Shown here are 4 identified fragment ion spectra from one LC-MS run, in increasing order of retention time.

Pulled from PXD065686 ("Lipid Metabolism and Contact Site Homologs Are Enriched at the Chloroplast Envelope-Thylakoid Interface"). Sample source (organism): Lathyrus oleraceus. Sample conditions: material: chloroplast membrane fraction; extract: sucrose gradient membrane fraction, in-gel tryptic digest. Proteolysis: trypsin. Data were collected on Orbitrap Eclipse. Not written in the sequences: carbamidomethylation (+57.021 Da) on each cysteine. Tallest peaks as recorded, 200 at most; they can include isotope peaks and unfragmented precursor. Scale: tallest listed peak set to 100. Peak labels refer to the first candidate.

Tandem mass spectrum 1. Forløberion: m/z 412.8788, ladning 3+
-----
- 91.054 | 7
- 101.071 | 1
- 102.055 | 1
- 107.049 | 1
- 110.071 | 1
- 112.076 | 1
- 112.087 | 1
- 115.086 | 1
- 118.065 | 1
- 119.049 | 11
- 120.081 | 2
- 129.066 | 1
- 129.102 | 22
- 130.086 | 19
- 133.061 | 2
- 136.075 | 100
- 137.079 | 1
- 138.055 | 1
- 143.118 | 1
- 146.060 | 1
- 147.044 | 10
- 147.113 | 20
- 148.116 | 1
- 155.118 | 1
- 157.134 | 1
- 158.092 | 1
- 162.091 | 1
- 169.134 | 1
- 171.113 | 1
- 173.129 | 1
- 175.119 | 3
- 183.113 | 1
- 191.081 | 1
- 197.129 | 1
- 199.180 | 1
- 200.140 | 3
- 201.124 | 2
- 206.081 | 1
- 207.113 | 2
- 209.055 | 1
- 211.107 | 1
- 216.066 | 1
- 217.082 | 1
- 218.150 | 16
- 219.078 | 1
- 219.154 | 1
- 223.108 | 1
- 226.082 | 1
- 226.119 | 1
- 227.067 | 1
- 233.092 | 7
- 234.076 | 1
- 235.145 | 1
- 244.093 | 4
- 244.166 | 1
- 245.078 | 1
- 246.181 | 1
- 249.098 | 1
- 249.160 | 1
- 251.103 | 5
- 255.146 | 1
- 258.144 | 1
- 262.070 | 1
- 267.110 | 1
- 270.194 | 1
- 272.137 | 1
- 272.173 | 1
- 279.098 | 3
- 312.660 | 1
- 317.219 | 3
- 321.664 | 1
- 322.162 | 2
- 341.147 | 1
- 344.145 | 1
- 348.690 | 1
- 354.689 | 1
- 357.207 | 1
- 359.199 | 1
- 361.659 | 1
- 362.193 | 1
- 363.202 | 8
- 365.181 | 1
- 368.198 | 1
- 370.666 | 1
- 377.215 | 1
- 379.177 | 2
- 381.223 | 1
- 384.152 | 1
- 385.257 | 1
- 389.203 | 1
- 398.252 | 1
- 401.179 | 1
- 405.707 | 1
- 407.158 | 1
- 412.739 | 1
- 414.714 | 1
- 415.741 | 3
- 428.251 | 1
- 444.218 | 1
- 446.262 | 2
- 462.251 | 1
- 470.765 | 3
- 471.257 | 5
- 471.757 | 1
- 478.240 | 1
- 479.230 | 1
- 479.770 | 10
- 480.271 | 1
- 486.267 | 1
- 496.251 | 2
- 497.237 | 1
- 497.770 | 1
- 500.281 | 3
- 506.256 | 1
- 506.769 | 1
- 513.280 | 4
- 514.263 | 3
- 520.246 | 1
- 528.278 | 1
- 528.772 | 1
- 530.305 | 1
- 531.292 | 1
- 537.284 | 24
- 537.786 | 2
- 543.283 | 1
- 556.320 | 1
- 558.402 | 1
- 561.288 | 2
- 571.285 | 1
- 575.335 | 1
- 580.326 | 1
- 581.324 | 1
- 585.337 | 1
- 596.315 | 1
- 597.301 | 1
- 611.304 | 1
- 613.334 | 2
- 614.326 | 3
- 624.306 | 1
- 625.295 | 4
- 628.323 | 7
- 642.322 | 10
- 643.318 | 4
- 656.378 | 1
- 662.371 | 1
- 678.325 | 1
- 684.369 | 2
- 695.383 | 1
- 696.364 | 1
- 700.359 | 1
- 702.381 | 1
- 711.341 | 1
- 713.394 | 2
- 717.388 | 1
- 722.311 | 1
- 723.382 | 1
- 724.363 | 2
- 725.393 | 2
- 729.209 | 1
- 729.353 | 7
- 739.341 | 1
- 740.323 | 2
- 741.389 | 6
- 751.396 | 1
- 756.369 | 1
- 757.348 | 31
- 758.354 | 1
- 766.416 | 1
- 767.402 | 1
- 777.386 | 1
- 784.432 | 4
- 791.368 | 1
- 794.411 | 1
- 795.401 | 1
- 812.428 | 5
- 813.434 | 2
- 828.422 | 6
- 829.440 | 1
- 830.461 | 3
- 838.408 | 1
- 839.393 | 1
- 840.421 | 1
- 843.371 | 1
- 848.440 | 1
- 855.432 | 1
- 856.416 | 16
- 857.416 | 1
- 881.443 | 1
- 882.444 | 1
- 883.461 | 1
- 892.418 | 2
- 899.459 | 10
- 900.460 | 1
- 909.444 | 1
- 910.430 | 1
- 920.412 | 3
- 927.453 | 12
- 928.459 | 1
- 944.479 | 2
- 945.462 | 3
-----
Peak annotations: 147.11 = y1 +K, 218.15 = y2 +A, 317.22 = y3 +V, 446.26 = y4 +E, 561.29 = y5 +D, 717.39 = y6 +R, 359.20 = y6++, 415.74 = y7++ +L, 479.77 = y8++ +Q, 537.28 = y9++ +D, 279.10 = b2 +YD, 407.16 = b3 +Q, 520.25 = b4 +L, 791.37 = b6 +RD, 920.41 = b7 +E, 129.10 = y1-H2O, 130.09 = y1-NH3, 200.14 = y2-H2O, 201.12 = y2-NH3, 428.25 = y4-H2O, 543.28 = y5-H2O, 700.36 = y6-NH3, 470.77 = y8-H2O++, 471.26 = y8-NH3++, 528.28 = y9-H2O++, 528.77 = y9-NH3++, 251.10 = a2, 892.42 = a7, 143.12 = internal-VA-CO, 171.11 = internal-VA, 217.08 = internal-DE-CO, 227.07 = internal-DE-H2O, 244.09 = internal-DQ, 245.08 = internal-DE, 270.19 = internal-LR, 272.14 = internal-RD, 344.15 = internal-DEV, 398.25 = internal-QLR, 401.18 = internal-RDE, 513.28 = internal-DQLR, 514.26 = internal-LRDE, 101.07 = immonium Q, 102.06 = immonium E, 112.09 = immonium R-NH3, 136.08 = immonium Y, 137.08 = immonium Y 13C, 148.12 = y1 13C, 219.15 = y2 13C, 471.76 = y8-NH3++ 13C, 480.27 = y8++ 13C, 537.79 = y9++ 13C
Top hit: YDQLRDEVAK
Est. probability: 0.99
Lower-ranked matches: none in contention
Modifications: none
Calculated mass: 1235.6146 Da
Bond coverage: 9 of 9
Residues the ladder does not order: none

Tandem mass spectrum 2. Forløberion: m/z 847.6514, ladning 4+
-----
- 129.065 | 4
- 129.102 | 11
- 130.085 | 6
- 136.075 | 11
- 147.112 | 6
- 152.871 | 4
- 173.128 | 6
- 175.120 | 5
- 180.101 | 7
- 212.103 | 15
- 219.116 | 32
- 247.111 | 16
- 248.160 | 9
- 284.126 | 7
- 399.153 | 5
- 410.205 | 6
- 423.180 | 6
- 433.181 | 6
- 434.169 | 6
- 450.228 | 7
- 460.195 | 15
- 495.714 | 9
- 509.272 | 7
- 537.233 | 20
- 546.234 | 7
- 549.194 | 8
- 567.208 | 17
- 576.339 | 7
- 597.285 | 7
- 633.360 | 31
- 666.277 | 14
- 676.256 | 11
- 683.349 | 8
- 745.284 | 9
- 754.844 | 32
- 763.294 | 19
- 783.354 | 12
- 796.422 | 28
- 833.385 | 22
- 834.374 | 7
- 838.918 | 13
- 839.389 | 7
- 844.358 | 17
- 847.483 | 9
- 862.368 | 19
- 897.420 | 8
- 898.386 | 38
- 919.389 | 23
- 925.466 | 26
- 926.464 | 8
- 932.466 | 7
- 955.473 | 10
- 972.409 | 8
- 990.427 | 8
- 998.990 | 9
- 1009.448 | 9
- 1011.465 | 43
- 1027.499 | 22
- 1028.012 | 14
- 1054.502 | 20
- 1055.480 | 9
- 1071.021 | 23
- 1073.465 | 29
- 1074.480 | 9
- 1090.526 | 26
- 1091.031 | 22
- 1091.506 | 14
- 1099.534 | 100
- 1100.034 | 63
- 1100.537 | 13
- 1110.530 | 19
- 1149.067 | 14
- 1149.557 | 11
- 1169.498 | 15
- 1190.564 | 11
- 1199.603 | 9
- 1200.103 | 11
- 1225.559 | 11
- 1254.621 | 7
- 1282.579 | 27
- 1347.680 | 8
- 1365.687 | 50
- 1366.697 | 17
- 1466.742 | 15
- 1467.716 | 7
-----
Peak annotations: 147.11 = y1 +K, 248.16 = y2 +T, 576.34 = y5 +TNL, 633.36 = y6 +G, 796.42 = y7 +Y, 925.47 = y8 +E, 1054.50 = y9 +E, 1365.69 = y12 +PTL, 683.35 = y12++, 1466.74 = y13 +T, 955.47 = y17++, 998.99 = y18++ +S, 1027.50 = y19++ +G, 1071.02 = y20++ +S, 1099.53 = y21++ +G, 1149.07 = y22++ +V, 1199.60 = y23++ +T, 247.11 = b2 +M(ox)V, 433.18 = b4 +GE, 676.26 = b7 +GAD, 763.29 = b8 +S, 862.37 = b9 +V, 919.39 = b10 +G, 990.43 = b11 +A, 129.10 = y1-H2O, 130.09 = y1-NH3, 1347.68 = y12-H2O, 1090.53 = y21-H2O++, 1190.56 = y23-H2O++, 1254.62 = y25-H2O++, 745.28 = b8-H2O, 844.36 = b9-H2O, 972.41 = b11-H2O, 1073.47 = b12-H2O, 219.12 = a2, 129.07 = internal-GA, 136.08 = immonium Y, 926.46 = y8 13C, 1091.03 = y21-H2O++ 13C, 1100.03 = y21++ 13C, 1100.54 = y21++ 13C2, 1200.10 = y23++ 13C, 1366.70 = y12 13C
Top hit: M(ox)VGEGADSVGATVGSGSSNNKTPTLEEYGTNLTK
Est. probability: 0.99
Lower-ranked matches: none in contention
Modifications: oxidation on M1
Calculated mass: 3386.5784 Da
Bond coverage: 22 of 33
Residues the ladder does not order: M1-V2, G3-E4, G5-D7, S18-K21, P23-L25, T30-L32

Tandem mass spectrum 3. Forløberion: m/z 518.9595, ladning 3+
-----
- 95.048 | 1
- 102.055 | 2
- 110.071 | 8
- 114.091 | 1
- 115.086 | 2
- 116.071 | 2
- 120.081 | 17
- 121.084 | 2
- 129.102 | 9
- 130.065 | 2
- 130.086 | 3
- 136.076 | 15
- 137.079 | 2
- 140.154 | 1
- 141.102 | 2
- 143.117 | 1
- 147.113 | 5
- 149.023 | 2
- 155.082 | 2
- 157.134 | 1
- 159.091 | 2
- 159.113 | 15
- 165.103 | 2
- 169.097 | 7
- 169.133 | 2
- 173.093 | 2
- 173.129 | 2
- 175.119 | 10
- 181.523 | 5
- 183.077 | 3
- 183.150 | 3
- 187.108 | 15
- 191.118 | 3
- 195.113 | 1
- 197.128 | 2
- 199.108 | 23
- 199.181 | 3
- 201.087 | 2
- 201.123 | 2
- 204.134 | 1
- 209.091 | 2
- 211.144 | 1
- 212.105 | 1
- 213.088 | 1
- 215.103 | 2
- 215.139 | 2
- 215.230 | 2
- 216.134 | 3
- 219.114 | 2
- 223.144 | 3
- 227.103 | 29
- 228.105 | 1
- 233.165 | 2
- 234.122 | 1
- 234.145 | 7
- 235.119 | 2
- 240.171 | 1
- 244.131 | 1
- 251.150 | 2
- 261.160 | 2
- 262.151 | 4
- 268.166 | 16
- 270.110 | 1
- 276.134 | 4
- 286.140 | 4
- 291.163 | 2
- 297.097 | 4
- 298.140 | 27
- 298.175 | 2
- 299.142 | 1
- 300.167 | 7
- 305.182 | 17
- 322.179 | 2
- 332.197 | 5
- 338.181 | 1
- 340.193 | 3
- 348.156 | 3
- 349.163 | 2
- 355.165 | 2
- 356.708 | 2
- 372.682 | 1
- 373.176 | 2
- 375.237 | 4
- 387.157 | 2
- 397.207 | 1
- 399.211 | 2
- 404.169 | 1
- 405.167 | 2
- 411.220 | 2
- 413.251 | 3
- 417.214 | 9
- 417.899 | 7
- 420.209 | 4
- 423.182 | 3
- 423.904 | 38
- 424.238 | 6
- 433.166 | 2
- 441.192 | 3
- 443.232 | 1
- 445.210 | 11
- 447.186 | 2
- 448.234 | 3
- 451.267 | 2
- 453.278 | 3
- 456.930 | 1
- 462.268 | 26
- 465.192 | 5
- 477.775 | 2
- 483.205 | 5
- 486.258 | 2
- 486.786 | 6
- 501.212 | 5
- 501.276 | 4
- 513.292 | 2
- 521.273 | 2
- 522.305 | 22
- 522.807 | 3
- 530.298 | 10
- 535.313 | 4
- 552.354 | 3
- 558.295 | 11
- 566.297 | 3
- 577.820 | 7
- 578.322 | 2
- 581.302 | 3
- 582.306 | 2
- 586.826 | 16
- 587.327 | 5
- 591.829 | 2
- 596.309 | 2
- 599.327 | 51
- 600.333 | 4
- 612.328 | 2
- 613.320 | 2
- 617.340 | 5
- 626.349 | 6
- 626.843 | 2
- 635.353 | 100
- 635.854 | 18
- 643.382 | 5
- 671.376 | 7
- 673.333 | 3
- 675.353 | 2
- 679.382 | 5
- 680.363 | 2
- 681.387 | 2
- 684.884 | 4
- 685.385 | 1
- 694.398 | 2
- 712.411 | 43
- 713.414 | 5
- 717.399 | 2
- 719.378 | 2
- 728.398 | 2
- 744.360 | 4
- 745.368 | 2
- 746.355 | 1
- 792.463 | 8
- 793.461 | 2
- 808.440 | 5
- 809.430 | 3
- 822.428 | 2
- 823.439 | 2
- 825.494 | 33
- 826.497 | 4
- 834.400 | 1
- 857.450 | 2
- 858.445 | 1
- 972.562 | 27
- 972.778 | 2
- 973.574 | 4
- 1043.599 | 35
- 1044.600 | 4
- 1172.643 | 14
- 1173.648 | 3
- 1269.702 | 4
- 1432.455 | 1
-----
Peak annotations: 175.12 = y1 +R, 262.15 = y2 +S, 375.24 = y3 +L, 462.27 = y4 +S, 599.33 = y5 +H, 300.17 = y5++, 712.41 = y6 +L, 356.71 = y6++, 825.49 = y7 +L, 413.25 = y7++, 972.56 = y8 +F, 486.79 = y8++, 1043.60 = y9 +A, 522.31 = y9++, 1172.64 = y10 +E, 586.83 = y10++, 1269.70 = y11 +P, 635.35 = y11++, 423.90 = y11+++, 684.88 = y12++ +V, 456.93 = y12+++, 728.40 = y13++ +S, 187.11 = b2 +VS, 291.16 = y5-H2O++, 694.40 = y6-H2O, 477.78 = y8-H2O++, 577.82 = y10-H2O++, 626.35 = y11-H2O++, 626.84 = y11-NH3++, 169.10 = b2-H2O, 268.17 = b3-H2O, 159.11 = a2, 169.13 = internal-VP-CO, 173.09 = internal-EA-CO, 173.13 = internal-SL-CO, 183.08 = internal-EA-H2O, 191.12 = internal-AF-CO, 197.13 = internal-VP, 199.11 = internal-PE-CO, 201.09 = internal-EA, 201.12 = internal-SL, 209.09 = internal-PE-H2O, 219.11 = internal-AF, 227.10 = internal-PE, 233.17 = internal-FL-CO, 251.15 = internal-LH, 261.16 = internal-FL, 298.14 = internal-PEA, 332.20 = internal-AFL, 338.18 = internal-LHS, 348.16 = internal-EAF, 397.21 = internal-VPEA, 445.21 = internal-PEAF, 451.27 = internal-LLHS, 558.30 = internal-PEAFL, 671.38 = internal-PEAFLL, 102.06 = immonium E, 110.07 = immonium H, 120.08 = immonium F, 121.08 = immonium F 13C, 228.11 = internal-PE 13C, 299.14 = internal-PEA 13C, 424.24 = y11+++ 13C, 522.81 = y9++ 13C, 578.32 = y10-H2O++ 13C, 587.33 = y10++ 13C, 600.33 = y5 13C, 635.85 = y11++ 13C, 685.39 = y12++ 13C, 713.41 = y6 13C, 826.50 = y7 13C, 973.57 = y8 13C, 1044.60 = y9 13C, 1173.65 = y10 13C
Top hit: VSVPEAFLLHSLSR
Est. probability: 0.99
Lower-ranked matches: none in contention
Modifications: none
Calculated mass: 1553.8566 Da
Bond coverage: 13 of 13
Residues the ladder does not order: none

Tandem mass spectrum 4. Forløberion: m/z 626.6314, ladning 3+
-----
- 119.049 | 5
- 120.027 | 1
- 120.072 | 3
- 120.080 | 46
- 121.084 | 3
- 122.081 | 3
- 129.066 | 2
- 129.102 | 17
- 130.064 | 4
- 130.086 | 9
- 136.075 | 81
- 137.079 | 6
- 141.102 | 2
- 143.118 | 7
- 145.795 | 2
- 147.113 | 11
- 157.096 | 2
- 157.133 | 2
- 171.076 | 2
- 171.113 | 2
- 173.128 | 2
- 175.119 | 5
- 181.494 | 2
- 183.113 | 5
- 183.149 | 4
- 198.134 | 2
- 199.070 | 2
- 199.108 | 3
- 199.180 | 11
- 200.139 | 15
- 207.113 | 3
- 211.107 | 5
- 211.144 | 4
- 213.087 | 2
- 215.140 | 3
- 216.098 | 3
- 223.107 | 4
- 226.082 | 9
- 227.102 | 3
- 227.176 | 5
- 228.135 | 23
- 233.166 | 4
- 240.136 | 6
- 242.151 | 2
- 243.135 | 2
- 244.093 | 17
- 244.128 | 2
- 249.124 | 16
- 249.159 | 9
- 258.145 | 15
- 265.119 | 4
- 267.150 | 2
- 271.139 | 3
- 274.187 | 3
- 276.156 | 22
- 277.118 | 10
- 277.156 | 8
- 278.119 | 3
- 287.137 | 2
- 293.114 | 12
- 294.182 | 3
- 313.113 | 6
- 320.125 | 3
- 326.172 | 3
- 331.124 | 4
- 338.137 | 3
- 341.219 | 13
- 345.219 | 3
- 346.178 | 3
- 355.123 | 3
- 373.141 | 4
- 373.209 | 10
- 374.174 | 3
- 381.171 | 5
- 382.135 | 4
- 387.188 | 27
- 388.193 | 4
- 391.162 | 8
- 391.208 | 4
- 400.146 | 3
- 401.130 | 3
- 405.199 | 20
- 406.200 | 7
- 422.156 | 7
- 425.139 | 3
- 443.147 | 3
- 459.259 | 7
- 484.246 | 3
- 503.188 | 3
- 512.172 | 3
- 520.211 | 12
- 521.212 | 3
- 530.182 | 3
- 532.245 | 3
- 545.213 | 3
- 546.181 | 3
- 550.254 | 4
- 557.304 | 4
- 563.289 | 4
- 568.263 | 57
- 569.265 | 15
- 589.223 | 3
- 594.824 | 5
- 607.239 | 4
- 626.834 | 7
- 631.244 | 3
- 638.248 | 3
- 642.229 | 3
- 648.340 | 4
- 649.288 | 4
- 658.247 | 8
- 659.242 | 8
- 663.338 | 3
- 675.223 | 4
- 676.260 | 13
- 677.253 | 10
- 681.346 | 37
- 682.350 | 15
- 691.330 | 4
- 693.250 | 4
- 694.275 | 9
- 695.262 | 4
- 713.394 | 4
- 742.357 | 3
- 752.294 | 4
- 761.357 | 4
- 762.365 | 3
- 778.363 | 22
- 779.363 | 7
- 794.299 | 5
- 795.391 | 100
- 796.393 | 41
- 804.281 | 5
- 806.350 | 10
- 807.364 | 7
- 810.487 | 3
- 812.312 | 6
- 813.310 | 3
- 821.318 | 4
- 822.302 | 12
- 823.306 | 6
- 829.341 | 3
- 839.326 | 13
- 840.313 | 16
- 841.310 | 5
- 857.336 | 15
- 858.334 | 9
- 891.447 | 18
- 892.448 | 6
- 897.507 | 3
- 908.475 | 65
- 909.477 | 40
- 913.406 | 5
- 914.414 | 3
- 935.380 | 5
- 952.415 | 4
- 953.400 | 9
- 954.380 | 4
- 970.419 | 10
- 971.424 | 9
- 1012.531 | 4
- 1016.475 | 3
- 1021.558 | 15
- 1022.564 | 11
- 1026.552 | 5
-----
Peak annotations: 147.11 = y1 +K, 276.16 = y2 +E, 405.20 = y3 +E, 568.26 = y4 +Y, 681.35 = y5 +L, 795.39 = y6 +N, 908.48 = y7 +L, 1021.56 = y8 +L, 277.12 = b2 +FE, 391.16 = b3 +N, 607.24 = b5 +ES, 694.28 = b6 +S, 857.34 = b7 +Y, 970.42 = b8 +L, 129.10 = y1-H2O, 130.09 = y1-NH3, 258.15 = y2-H2O, 387.19 = y3-H2O, 550.25 = y4-H2O, 663.34 = y5-H2O, 778.36 = y6-NH3, 891.45 = y7-NH3, 589.22 = b5-H2O, 676.26 = b6-H2O, 839.33 = b7-H2O, 840.31 = b7-NH3, 952.42 = b8-H2O, 953.40 = b8-NH3, 249.12 = a2, 829.34 = a7, 199.18 = internal-LL-CO, 200.14 = internal-LN-CO, 216.10 = internal-EN-CO, 226.08 = internal-EN-H2O, 227.18 = internal-LL, 228.14 = internal-LN, 244.09 = internal-EN, 249.16 = internal-YL-CO, 265.12 = internal-YE-CO, 277.16 = internal-YL, 293.11 = internal-YE, 313.11 = internal-NES-H2O, 320.13 = internal-SSY-H2O, 331.12 = internal-NES, 338.14 = internal-SSY, 341.22 = internal-LLN, 406.20 = internal-LYE, 422.16 = internal-YEE, 120.08 = immonium F, 136.08 = immonium Y, 121.08 = immonium F 13C, 137.08 = immonium Y 13C, 278.12 = b2 13C, 388.19 = y3-H2O 13C, 569.27 = y4 13C, 682.35 = y5 13C, 779.36 = y6-NH3 13C, 796.39 = y6 13C, 841.31 = b7-NH3 13C, 858.33 = b7 13C, 892.45 = y7-NH3 13C, 909.48 = y7 13C, 971.42 = b8 13C, 1022.56 = y8 13C
Top hit: FENESSYLLNLYEEK
Est. probability: 0.99
Lower-ranked matches: none in contention
Modifications: none
Calculated mass: 1876.8731 Da
Bond coverage: 12 of 14
Residues the ladder does not order: F1-E2, E4-S5